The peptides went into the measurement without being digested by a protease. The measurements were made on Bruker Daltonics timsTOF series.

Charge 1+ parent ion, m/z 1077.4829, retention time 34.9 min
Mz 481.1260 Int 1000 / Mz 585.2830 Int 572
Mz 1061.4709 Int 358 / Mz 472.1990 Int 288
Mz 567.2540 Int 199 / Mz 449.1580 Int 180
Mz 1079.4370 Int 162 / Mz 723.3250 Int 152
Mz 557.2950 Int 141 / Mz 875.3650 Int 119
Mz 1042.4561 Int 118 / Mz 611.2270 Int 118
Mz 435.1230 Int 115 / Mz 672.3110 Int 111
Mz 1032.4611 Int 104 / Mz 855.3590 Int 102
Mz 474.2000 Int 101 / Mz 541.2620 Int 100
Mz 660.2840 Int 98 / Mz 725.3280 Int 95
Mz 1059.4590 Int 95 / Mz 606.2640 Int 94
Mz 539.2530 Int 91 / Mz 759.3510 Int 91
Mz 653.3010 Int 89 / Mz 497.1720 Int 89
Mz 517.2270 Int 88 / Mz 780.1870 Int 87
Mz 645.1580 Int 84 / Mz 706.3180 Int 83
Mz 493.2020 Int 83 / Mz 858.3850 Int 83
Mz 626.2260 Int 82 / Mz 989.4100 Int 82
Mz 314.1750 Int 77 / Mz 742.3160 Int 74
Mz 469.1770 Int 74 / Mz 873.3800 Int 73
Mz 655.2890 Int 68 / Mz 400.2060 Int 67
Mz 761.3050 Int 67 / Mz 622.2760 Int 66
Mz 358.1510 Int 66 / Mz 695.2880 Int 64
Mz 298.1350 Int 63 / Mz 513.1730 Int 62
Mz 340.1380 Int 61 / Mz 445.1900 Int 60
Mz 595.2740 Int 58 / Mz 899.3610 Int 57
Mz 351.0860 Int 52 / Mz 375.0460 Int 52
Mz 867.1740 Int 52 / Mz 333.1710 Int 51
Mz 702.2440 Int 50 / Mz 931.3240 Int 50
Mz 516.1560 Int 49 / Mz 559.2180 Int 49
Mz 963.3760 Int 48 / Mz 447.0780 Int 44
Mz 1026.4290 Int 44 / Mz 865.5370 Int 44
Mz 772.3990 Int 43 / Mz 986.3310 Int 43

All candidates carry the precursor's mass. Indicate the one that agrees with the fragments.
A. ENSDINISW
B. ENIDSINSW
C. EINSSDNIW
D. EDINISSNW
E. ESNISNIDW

D fits best. Matched b and y ions per candidate: 2 for A, 5 for B, 1 for C, 8 for D and 1 for E.

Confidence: secure
Peaks accounted for:
ion	m/z
b3	358.15
b4	472.20
y4	493.20
a5	557.30
b5-H2O	567.25
b5	585.28
y5	606.26
b6-NH3	655.29
b6	672.31
b7-NH3	742.32
b7	759.35
b8-H2O	855.36
b8	873.38
precursor-H2O	1059.46